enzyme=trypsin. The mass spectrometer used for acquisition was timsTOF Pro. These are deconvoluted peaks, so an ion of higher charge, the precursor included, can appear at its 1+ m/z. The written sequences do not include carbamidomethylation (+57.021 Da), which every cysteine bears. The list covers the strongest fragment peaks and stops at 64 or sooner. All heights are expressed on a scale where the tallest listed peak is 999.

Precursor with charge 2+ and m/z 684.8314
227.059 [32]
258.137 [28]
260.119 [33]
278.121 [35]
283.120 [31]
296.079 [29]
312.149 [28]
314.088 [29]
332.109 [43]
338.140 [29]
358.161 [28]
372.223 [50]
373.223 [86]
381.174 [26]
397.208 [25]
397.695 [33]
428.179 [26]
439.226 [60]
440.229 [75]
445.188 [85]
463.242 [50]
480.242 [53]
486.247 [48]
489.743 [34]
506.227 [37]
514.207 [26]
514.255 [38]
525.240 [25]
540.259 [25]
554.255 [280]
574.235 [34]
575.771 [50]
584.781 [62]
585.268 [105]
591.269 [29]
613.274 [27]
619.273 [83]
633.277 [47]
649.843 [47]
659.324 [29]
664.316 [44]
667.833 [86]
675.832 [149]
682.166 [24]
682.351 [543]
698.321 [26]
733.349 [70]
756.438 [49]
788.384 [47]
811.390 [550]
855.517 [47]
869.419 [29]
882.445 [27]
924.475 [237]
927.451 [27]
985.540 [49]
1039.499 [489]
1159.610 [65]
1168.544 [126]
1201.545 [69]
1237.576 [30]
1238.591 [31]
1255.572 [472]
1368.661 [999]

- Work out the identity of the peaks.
  332.109 -> int SED | 358.161 -> int EDL | 439.226 -> y3 | 445.188 -> b4 | 540.259 -> b5-H2O | 554.255 -> y4 | 575.771 -> y9-H2O²⁺ | 584.781 -> y9²⁺ | 675.832 -> precursor-H2O²⁺ | 682.351 -> y5 | 811.390 -> y6 | 924.475 -> y7 | 1039.499 -> y8 | 1168.544 -> y9 | 1237.576 -> y10-H2O | 1255.572 -> y10 | 1368.661 -> precursor

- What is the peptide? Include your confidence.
  LSEDLEKDYTR
Est. probability: 99%

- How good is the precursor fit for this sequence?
  Theoretical m/z = 684.8357, thus error = -6.3 ppm.